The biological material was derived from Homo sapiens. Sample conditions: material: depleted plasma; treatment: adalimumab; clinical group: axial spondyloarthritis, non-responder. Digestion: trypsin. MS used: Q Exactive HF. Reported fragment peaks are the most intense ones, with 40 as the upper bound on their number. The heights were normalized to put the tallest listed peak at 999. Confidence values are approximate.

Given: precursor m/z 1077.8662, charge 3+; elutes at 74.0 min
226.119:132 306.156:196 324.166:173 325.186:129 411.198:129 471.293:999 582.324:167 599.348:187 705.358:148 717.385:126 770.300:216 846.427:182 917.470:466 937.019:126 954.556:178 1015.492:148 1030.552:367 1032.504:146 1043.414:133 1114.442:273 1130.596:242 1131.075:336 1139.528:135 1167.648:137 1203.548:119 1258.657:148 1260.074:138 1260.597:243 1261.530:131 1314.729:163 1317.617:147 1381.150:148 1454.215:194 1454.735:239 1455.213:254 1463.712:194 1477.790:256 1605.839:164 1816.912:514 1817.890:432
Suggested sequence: VSHSEDDC(+57.02)LAFKVHQYFNVELIQPGAVK as its M+1 isotope, probable
Elemental formula: C145H220N38O44S; Bonds covered: 15 of 27; From protein: Complement C3 (C3, P01024); Protein positions: 1451-1478; Organism: Homo sapiens; Neutral mass: 3230.577 Da (M+1 peak); Order not fixed by the main ion series: V1-S2, E5-D7, C8-L9, K12-H14, F17-V19, P24-K28
Fragment matches:
471.293	y5+
599.348	y6+
954.556	y9+
1314.729	y12+
1477.790	y13+
1605.839	y14+
1454.215	y25++
1015.492	y26+++
324.166	b3+
411.198	b4+
770.300	b7+
1043.414	b9+
1114.442	b10+
1261.530	b11+
1203.548	b20++
1260.074	b21++
582.324	y6-NH3+
306.156	b3-H2O+
226.119	int QP
325.186	int PGAV